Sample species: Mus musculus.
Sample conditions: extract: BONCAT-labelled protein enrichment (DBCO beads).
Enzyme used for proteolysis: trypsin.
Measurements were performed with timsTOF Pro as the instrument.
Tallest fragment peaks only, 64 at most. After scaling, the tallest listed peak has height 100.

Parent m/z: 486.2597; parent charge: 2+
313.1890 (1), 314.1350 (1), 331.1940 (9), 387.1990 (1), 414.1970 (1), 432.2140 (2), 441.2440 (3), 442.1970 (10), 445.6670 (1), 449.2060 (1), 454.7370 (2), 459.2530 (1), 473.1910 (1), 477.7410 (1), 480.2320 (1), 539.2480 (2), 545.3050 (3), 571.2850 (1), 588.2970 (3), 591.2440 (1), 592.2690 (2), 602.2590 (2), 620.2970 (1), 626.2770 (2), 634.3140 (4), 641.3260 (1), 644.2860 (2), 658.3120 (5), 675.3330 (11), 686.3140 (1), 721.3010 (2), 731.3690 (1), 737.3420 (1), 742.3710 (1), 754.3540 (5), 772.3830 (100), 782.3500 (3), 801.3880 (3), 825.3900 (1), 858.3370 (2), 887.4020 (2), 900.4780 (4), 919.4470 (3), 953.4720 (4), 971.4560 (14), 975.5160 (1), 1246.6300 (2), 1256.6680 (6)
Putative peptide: AKPSEQPSK
Confidence: almost certain
Modifications: none; Error: -3.6 ppm; Backbone bonds with an ion: 6 of 8; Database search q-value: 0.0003; Taxon: Mus musculus; Measured neutral mass: 970.505 Da; Residues whose order the peaks leave open: P7-K9
Peak identities:
313.1890 1 y3-H2O
314.1350 1 int PSE
331.1940 9 y3
387.1990 1 ?
414.1970 1 ?
432.2140 2 ?
441.2440 3 y4-H2O
442.1970 10 ?
445.6670 1 ?
449.2060 1 ?
454.7370 2 ?
459.2530 1 y4
473.1910 1 ?
477.7410 1 precursor-NH3^2
480.2320 1 ?
539.2480 2 int PSEQP
545.3050 3 ?
571.2850 1 ?
588.2970 3 y5
591.2440 1 ?
592.2690 2 ?
602.2590 2 ?
620.2970 1 ?
626.2770 2 int PSEQPS
634.3140 4 ?
641.3260 1 b6
644.2860 2 ?
658.3120 5 y6-NH3
675.3330 11 y6
686.3140 1 ?
721.3010 2 ?
731.3690 1 ?
737.3420 1 ?
742.3710 1 ?
754.3540 5 ?
772.3830 100 y7
782.3500 3 ?
801.3880 3 ?
825.3900 1 ?
858.3370 2 ?
887.4020 2 ?
900.4780 4 y8
919.4470 3 ?
953.4720 4 ?
971.4560 14 ?
975.5160 1 ?
1246.6300 2 ?
1256.6680 6 ?